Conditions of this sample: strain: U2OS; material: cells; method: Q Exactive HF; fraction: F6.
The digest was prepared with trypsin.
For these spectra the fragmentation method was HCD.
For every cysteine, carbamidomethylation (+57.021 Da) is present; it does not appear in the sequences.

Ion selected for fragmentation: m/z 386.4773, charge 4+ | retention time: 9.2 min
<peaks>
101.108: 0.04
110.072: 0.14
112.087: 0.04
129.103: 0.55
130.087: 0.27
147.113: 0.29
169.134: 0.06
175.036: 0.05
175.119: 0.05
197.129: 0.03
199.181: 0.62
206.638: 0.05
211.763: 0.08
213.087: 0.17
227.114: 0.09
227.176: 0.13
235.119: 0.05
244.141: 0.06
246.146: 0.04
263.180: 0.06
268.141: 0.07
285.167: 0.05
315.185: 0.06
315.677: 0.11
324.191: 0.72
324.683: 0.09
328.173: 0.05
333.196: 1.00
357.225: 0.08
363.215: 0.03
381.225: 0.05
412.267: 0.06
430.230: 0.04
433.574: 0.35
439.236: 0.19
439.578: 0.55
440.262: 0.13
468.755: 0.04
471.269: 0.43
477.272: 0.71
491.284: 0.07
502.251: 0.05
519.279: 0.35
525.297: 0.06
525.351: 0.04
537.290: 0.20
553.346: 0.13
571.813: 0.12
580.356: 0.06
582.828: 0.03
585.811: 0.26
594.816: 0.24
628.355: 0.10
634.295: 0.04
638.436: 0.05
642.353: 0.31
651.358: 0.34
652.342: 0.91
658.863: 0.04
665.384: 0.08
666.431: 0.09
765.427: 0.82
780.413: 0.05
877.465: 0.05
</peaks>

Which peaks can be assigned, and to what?
y1 = 147.11 | y3 = 381.23 | y5 = 665.38 | y5(2+) = 333.20 | y6 = 780.41 | y7 = 877.47 | y7(2+) = 439.24 | y11(2+) = 658.86 | y11(3+) = 439.58 | y12(3+) = 477.27 | b2 = 227.18 | b6 = 666.43 | y1-H2O = 129.10 | y1-NH3 = 130.09 | y3-H2O = 363.22 | y5-NH3(2+) = 324.68 | y7-H2O(2+) = 430.23 | a2 = 199.18 | a6 = 638.44 | int LSR = 357.23 | int SRPV = 440.26 | int QRPH = 519.28 | immonium K = 101.11 | immonium H = 110.07 | immonium R-NH3 = 112.09

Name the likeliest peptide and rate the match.
LLSRPVPDQRPHK
Probability: 0.99

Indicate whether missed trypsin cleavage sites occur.
None present.